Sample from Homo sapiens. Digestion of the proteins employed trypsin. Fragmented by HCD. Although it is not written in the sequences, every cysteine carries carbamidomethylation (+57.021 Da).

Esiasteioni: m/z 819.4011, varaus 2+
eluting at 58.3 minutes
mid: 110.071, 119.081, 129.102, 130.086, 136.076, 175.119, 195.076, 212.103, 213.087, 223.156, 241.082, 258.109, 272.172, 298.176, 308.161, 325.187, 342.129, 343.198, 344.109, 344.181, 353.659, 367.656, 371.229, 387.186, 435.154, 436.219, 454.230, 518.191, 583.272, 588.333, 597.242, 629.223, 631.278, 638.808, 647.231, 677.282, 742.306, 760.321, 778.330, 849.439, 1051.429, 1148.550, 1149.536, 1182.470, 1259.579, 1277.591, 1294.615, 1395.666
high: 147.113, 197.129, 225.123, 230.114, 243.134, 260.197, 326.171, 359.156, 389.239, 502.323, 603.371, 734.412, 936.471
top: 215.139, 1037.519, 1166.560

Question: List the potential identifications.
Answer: ELTQETSDMTLELK
Estimated confidence: 0.99

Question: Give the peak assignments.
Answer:
* 147.113 = y1 +K
* 260.197 = y2 +L
* 389.239 = y3 +E
* 502.323 = y4 +L
* 603.371 = y5 +T
* 734.412 = y6 +M
* 849.439 = y7 +D
* 936.471 = y8 +S
* 1037.519 = y9 +T
* 1166.560 = y10 +E
* 1294.615 = y11 +Q
* 1395.666 = y12 +T
* 243.134 = b2 +EL
* 344.181 = b3 +T
* 129.102 = y1-H2O
* 130.086 = y1-NH3
* 371.229 = y3-H2O
* 1148.550 = y10-H2O
* 1149.536 = y10-NH3
* 1277.591 = y11-NH3
* 638.808 = y11-H2O²⁺
* 225.123 = b2-H2O
* 326.171 = b3-H2O
* 454.230 = b4-H2O
* 583.272 = b5-H2O
* 215.139 = a2
* 212.103 = internal TQ-H2O
* 230.114 = internal TQ
* 258.109 = internal QE
* 325.187 = internal LTQ-H2O
* 343.198 = internal LTQ
* 359.156 = internal TQE
* 435.154 = internal TSDM

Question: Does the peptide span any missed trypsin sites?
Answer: None present.